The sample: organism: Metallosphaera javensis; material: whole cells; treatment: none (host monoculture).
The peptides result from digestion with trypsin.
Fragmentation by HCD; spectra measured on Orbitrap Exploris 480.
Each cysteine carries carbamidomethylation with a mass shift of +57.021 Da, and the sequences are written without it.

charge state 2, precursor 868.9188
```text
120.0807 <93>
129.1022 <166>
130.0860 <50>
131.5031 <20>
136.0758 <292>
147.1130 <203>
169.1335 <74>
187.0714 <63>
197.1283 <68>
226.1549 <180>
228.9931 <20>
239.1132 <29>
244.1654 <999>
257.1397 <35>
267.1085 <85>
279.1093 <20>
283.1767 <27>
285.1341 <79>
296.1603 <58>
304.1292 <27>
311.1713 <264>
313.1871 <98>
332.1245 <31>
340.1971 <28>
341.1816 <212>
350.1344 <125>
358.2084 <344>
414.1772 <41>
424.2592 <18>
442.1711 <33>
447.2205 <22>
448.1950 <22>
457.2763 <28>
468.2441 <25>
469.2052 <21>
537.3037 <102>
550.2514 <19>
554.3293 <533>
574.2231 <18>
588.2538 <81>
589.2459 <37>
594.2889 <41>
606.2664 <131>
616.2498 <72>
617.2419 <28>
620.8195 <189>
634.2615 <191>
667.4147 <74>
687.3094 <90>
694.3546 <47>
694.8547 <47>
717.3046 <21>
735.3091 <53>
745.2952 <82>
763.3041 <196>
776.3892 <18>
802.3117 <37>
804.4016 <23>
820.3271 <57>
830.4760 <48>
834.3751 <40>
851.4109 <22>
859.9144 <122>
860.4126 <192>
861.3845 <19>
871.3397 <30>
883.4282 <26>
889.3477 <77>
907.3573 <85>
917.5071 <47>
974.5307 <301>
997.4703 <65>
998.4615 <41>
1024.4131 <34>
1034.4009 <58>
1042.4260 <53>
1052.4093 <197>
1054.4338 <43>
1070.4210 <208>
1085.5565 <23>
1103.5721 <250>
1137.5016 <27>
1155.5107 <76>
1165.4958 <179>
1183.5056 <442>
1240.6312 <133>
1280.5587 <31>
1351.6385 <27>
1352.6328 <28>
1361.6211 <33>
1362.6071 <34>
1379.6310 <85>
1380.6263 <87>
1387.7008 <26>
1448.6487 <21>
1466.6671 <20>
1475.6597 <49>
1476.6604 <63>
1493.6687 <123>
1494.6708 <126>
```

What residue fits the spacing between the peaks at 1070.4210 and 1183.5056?
With a residue mass of 113.0841, leucine or isoleucine (L/I) matches the gap of 113.0846.

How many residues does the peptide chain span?
Number of residues: 15.

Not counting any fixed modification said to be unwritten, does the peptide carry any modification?
No, there is none to report.

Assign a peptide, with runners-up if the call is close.
EGYFHEGSYLPVNPK [99%]

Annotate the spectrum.
147.1130	y1 +K
244.1654	y2 +P
358.2084	y3 +N
457.2763	y4 +V
554.3293	y5 +P
667.4147	y6 +L
830.4760	y7 +Y
917.5071	y8 +S
974.5307	y9 +G
1103.5721	y10 +E
1240.6312	y11 +H
620.8195	y11^2+
1387.7008	y12 +F
694.3546	y12^2+
804.4016	y14^2+ +GY
187.0714	b2 +EG
350.1344	b3 +Y
634.2615	b5 +FH
763.3041	b6 +E
820.3271	b7 +G
907.3573	b8 +S
1070.4210	b9 +Y
1183.5056	b10 +L
1280.5587	b11 +P
1379.6310	b12 +V
1493.6687	b13 +N
129.1022	y1-18
130.0860	y1-17
226.1549	y2-18
340.1971	y3-18
341.1816	y3-17
537.3037	y5-17
1085.5565	y10-18
332.1245	b3-18
616.2498	b5-18
745.2952	b6-18
802.3117	b7-18
889.3477	b8-18
1052.4093	b9-18
1165.4958	b10-18
1361.6211	b12-18
1475.6597	b13-18
606.2664	a5
735.3091	a6
1042.4260	a9
1155.5107	a10
1351.6385	a12
859.9144	parent-18^2+
169.1335	int PV-28
197.1283	int PV
239.1132	int HE-28
257.1397	int FH-28
267.1085	int HE
285.1341	int FH
311.1713	int PVN
414.1772	int FHE
448.1950	int YFH
120.0807	F immonium
136.0758	Y immonium
694.8547	y12^2+ M+1
860.4126	parent-18^2+ M+1
1352.6328	a12 M+1
1380.6263	b12 M+1
1476.6604	b13-18 M+1
1494.6708	b13 M+1

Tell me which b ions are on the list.
b2, b3, b5, b6, b7, b8, b9, b10, b11, b12 and b13.

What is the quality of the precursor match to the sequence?
The mass error is +1.4 ppm, as the calculated m/z is 868.9176.

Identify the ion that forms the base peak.
The peak at m/z 244.1654 is y2: the last 2 residues (PK), charge 1+.